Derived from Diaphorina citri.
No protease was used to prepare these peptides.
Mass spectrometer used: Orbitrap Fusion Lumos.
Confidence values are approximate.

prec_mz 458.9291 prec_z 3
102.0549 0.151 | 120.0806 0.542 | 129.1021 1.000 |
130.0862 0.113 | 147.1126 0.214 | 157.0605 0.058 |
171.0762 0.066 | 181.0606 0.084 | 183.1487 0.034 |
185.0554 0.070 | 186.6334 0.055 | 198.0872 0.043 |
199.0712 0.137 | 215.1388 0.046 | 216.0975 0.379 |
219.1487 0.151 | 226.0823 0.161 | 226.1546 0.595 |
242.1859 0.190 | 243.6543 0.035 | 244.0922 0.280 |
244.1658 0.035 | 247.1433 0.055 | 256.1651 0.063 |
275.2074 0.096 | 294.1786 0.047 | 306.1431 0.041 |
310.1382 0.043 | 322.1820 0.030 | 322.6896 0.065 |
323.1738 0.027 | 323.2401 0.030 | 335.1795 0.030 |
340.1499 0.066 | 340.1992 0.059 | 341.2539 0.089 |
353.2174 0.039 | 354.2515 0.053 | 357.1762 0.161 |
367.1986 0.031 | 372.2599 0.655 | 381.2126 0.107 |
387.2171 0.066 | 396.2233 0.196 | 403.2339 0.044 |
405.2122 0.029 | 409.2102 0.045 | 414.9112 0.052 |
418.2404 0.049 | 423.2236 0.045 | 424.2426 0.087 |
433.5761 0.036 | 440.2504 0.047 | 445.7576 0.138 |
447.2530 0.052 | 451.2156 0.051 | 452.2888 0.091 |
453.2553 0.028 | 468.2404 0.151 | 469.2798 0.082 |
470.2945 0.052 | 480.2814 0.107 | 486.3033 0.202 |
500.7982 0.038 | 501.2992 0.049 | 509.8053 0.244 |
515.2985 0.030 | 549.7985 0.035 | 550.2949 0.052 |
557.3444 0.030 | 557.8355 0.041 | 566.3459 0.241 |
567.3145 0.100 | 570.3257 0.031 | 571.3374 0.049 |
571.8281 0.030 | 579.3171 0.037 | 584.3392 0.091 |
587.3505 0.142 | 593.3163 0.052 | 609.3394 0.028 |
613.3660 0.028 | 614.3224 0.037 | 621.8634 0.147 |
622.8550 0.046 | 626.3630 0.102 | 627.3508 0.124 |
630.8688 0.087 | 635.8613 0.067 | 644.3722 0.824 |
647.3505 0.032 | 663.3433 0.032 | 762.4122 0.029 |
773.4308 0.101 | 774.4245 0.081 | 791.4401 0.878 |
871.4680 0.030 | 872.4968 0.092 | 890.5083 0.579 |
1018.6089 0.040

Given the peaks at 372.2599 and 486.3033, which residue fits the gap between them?
Spacing 114.0434 -> asparagine (N), residue mass 114.0429.

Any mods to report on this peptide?
No, none.

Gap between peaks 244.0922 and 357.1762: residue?
Difference 113.0840, in line with leucine or isoleucine (L/I) (residue mass 113.0841).

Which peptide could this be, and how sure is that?
NELKVFGTNPKK [99%]

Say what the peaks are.
102.05 Imm-E, 120.08 Imm-F, 129.10 y1-18, 130.09 y1-17, 147.11 y1, 186.63 y3^2, 216.10 a2, 219.15 int(VF-28), 226.08 b2-18, 226.15 int(PK), 242.19 int(LK), 243.65 y4^2, 244.09 b2, 247.14 int(VF), 275.21 y2, 294.18 y5^2, 306.14 int(FGT), 322.69 y6^2, 340.15 b3-17, 340.20 int(NPK), 341.25 int(LKV), 354.25 y3-18, 357.18 b3, 372.26 y3, 387.22 y7-18^2, 396.22 y7^2, 405.21 int(VFGT), 445.76 y8^2, 453.26 parent-17^3, 468.24 b4-17, 469.28 y4-17, 470.29 int(ELKV), 486.30 y4, 500.80 y9-18^2, 509.81 y9^2, 557.34 y10-18^2, 557.84 y10-17^2, 566.35 y10^2, 567.31 b5-17, 570.33 y5-17, 584.34 b5, 587.35 y5, 621.86 y11-18^2, 626.36 y6-18, 627.35 y6-17, 630.87 y11^2, 644.37 y6, 773.43 y7-18, 791.44 y7, 871.47 b8-18, 872.50 y8-18, 890.51 y8, 1018.61 y9

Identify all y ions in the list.
y1, y2, y3, y4, y5, y6, y7, y8, y9, y10 and y11.

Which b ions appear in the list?
b2, b3 and b5.